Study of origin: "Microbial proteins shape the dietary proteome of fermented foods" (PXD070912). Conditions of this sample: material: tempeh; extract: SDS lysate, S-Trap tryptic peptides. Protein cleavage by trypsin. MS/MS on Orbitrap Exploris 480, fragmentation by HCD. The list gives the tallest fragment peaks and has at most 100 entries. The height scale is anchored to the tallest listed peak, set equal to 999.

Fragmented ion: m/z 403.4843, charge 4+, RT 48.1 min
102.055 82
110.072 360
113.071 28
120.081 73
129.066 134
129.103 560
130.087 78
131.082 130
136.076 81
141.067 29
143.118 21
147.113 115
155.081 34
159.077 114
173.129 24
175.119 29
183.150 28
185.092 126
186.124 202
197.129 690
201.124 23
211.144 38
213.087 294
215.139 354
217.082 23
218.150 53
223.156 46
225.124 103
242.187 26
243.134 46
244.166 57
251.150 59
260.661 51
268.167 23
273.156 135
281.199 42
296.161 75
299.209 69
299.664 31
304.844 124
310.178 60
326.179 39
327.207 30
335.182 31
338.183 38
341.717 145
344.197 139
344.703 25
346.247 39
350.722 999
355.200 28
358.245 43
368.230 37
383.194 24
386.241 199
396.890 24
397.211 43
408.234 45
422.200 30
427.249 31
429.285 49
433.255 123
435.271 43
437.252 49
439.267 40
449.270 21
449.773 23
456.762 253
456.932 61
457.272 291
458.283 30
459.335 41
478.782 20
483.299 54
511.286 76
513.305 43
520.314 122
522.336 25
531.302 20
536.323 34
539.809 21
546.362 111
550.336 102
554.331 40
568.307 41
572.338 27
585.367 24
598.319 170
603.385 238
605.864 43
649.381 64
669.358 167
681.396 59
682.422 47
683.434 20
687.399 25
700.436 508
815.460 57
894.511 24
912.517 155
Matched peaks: y1 at 147.11, y2 at 218.15, y3 at 346.25, y4 at 459.34, y5 at 546.36, y6 at 603.39, y7 at 700.44, y7^2 at 350.72, y8 at 815.46, y8^2 at 408.23, y9 at 912.52, y9^2 at 456.76, y9^3 at 304.84, y10^2 at 513.31, y12^2 at 605.86, y13^2 at 649.38, y13^3 at 433.26, y14^3 at 456.93, b2 at 243.13, y1-18 at 129.10, y1-17 at 130.09, y2-17 at 201.12, y7-18 at 682.42, y7-18^2 at 341.72, y9-18 at 894.51, b2-18 at 225.12, b3-18 at 296.16, b4-18 at 383.19, b6-18 at 568.31, b7-18 at 681.40, a1 at 102.06, a2 at 215.14, int AS-28 at 131.08, int AS-18 at 141.07, int PG at 155.08, int AS at 159.08, int IP-28 at 183.15, int PD-28 at 185.09, int GK at 186.12, int IP at 211.14, int PD at 213.09, int KI at 242.19, int SGK at 273.16, int GKI at 299.21, int PGSL at 355.20, int SGKI at 386.24, int PGSLKA at 554.33
Top hit: EIASGKIPDPGSLKAK
Reliability: 99%
Theoretical neutral mass: 1609.9039 Da
Observed mass: 1609.908 Da